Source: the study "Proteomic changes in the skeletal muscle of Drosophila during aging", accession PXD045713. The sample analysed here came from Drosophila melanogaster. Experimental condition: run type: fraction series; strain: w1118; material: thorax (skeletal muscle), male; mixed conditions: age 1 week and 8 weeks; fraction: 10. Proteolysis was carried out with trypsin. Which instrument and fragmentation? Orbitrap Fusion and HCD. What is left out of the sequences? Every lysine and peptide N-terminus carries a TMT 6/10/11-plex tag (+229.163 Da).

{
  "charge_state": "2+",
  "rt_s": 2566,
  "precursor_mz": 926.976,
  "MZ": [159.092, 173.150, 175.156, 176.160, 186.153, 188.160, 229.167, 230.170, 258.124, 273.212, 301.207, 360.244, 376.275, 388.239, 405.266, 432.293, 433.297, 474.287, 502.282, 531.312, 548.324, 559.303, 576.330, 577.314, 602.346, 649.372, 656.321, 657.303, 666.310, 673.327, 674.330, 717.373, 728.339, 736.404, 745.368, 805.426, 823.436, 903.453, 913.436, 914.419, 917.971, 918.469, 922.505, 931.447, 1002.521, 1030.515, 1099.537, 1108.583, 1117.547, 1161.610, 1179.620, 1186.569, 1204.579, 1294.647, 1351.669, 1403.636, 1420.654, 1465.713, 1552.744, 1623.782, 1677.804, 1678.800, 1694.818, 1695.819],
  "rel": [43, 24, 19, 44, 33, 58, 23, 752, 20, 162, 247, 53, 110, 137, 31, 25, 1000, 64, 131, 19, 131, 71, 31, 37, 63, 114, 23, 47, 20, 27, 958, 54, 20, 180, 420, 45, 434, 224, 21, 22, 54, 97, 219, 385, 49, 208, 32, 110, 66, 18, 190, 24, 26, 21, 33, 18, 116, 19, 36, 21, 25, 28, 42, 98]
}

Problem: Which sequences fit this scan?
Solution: ASNGDAWVSSTDGK, 99%

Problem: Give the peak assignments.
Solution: 376.275 = y1 | 433.297 = y2 | 548.324 = y3 | 649.372 = y4 | 736.404 = y5 | 823.436 = y6 | 922.505 = y7 | 1108.583 = y8 | 1179.620 = y9 | 1294.647 = y10 | 1351.669 = y11 | 1465.713 = y12 | 1552.744 = y13 | 301.207 = b1 | 388.239 = b2 | 502.282 = b3 | 559.303 = b4 | 674.330 = b5 | 745.368 = b6 | 931.447 = b7 | 1030.515 = b8 | 1117.547 = b9 | 1204.579 = b10 | 1420.654 = b12 | 805.426 = y6-18 | 1161.610 = y9-18 | 656.321 = b5-18 | 657.303 = b5-17 | 728.339 = b6-17 | 913.436 = b7-18 | 914.419 = b7-17 | 1099.537 = b9-18 | 1186.569 = b10-18 | 1403.636 = b12-17 | 273.212 = a1 | 360.244 = a2 | 474.287 = a3 | 531.312 = a4 | 717.373 = a6 | 903.453 = a7 | 1002.521 = a8 | 917.971 = parent-18^2 | 918.469 = parent-17^2 | 258.124 = int. AW | 159.092 = imm W | 230.170 = tag ion